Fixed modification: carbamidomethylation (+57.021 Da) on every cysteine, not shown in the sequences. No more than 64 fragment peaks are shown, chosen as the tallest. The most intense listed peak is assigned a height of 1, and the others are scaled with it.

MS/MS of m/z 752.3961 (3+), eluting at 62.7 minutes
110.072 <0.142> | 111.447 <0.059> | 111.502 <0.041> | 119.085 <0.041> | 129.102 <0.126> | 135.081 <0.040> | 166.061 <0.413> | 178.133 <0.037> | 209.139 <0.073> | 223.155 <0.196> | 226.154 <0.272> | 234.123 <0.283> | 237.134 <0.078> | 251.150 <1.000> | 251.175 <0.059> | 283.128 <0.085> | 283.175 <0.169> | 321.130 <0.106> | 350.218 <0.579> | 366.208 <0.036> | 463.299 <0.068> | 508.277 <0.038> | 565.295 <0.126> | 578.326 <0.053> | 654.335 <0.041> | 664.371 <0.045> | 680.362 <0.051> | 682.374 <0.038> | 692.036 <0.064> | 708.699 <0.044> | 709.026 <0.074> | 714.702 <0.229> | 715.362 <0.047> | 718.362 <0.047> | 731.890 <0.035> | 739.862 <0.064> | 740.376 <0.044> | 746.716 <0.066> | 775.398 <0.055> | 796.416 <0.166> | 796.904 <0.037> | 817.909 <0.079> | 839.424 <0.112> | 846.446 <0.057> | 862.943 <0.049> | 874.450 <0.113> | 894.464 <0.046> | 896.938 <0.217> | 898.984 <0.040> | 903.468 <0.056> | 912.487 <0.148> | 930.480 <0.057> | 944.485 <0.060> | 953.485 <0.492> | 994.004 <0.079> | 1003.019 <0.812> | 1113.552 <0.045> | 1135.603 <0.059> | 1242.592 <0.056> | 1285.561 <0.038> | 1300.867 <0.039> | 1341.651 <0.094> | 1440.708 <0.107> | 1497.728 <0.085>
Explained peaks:
110.072 → imm H
209.139 → HV-CO internal
223.155 → a2
226.154 → PK internal
237.134 → HV internal
251.150 → b2
283.128 → y2
283.175 → GPK internal
350.218 → b3
463.299 → b4
508.277 → y4
565.295 → y5
578.326 → b5
664.371 → y6
714.702 → y19+++
731.890 → b13++
746.716 → precursor-NH3+++
775.398 → y14++
796.416 → b14++
839.424 → y15++
874.450 → b16++
896.938 → y16++
944.485 → y17-H2O++
953.485 → y17++
994.004 → y18-H2O++
1003.019 → y18++
1135.603 → y10
First choice: IHVLDQNSNVSRVEVGPKTY (almost certain)
Mods: none; Formula: C98H159N29O32; Monoisotopic mass: 2254.1706 Da; Precursor mass error: -1.8 ppm; Explained intensity: 66%

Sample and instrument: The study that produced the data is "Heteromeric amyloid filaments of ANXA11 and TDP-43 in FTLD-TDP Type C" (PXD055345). The sample comes from Homo sapiens. The sample: material: prefrontal cortex, sarkosyl-insoluble filament extract; clinical group: FTLD-TDP type C; extract: sarkosyl-insoluble, chymotrypsin digest; fraction: 5. Enzymatic digestion was performed using chymotrypsin. Mass spectrometer Q Exactive Plus, fragmentation HCD.